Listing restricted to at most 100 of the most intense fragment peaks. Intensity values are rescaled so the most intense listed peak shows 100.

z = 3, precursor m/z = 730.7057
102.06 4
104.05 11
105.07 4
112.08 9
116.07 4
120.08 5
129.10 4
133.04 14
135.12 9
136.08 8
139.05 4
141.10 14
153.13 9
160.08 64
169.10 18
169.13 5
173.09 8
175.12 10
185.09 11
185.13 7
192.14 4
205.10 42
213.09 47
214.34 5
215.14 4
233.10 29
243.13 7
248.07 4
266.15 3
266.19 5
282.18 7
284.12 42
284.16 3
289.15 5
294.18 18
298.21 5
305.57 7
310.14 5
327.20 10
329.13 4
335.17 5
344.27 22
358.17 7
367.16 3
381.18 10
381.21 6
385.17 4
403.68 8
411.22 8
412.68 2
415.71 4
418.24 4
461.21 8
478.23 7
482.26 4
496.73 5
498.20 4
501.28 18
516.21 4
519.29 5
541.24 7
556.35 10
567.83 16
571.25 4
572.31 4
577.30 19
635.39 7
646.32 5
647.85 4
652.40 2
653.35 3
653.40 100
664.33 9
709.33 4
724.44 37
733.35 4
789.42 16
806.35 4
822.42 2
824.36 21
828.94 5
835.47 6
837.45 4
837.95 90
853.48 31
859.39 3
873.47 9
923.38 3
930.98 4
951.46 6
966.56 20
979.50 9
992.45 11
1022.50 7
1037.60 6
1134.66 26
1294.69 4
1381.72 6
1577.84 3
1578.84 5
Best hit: MTPDAPPVSC[+57.0215]PALEAPPDGK[+6.0201]K[+6.0201], 0.99
Chemical formula: C82[13C]12H152N24O31S2
Calculated monoisotopic mass: 2189.0899 Da
Bond coverage: 16 of 20
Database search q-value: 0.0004
Source protein: Fibulin-7 (Fbln7, Q501P1)
Taxon: Mus musculus
Fragment matches: y6+ 653.40, y16++ 837.95, internal-PD 213.09, internal-PDA 284.12, a2+ 205.10, y7+ 724.44, y8+ 853.48, b2+ 233.10, y11+ 1134.66, y3+ 344.27, y9+ 966.56, internal-PDAPPV 577.30, internal-AP 169.10, internal-PPDGK[+6.0201] 501.28, internal-PPV 294.18, y15++ 789.42, y11++ 567.83, immonium C(cam) 133.04, internal-AP-CO 141.10, internal-PD-CO 185.09, immonium M 104.05, y6++ 327.20, internal-PDAP 381.18, y5+ 556.35, y19++ 979.50, y17++ 873.47, y1-H2O+ 135.12, y1+ 153.13, internal-PALE 411.22, internal-LE 243.13, internal-PPVSC[+57.0215] 541.24, internal-PDAPP 478.23, internal-AL 185.13, y6-H2O+ 635.39, internal-PAL 282.18, y10+ 1037.60, y13+ 1381.72, y8-H2O+ 835.47, internal-PPVS 381.21, y15+ isotope 1578.84, internal-PPD 310.14, y16-H2O++ 828.94, internal-GK[+6.0201] 192.14, internal-C[+57.0215]PA 329.13, y12+ 1294.69, y12++ 647.85, internal-PALEA 482.26, y8-H2O++ 418.24, immonium E 102.06, y18++ 930.98, b5+ 516.21, b5-H2O+ 498.20, internal-TPDA 385.17, internal-SC[+57.0215] 248.07, internal-LE-CO 215.14, internal-PVS 284.16, y15+ 1577.84, internal-APP 266.15, internal-PPDG 367.16, y19+++ 653.35

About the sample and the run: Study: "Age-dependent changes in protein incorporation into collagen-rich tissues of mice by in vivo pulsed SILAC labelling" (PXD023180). The biological source of the sample is Mus musculus. Sample details: treatment: pulsed SILAC heavy lysine diet. Proteolysis was carried out with trypsin. Ion dissociation was performed by HCD.